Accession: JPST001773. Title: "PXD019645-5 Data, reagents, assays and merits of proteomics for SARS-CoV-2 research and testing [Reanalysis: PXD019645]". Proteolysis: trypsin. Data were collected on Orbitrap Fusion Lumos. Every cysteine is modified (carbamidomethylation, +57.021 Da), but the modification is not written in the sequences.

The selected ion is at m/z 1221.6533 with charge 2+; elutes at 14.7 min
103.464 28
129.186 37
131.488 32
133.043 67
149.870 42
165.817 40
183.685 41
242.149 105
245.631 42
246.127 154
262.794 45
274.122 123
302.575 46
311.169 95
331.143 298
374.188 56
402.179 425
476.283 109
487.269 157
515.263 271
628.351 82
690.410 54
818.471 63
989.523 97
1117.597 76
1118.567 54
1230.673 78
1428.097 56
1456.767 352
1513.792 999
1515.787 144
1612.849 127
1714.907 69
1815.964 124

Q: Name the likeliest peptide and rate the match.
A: CLGAIITTVGPELQGNGATISTIR
How sure: 0.99
Lower-ranked matches: -

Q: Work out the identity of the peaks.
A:
m/z 476.28: y(4)
m/z 690.41: y(6)
m/z 818.47: y(8)
m/z 989.52: y(10)
m/z 1117.60: y(11)
m/z 1230.67: y(12)
m/z 1456.77: y(14)
m/z 1513.79: y(15)
m/z 1612.85: y(16)
m/z 274.12: b(2)
m/z 331.14: b(3)
m/z 402.18: b(4)
m/z 515.26: b(5)
m/z 628.35: b(6)
m/z 133.04: a(1)
m/z 246.13: a(2)
m/z 374.19: a(4)
m/z 487.27: a(5)
m/z 242.15: int. LQ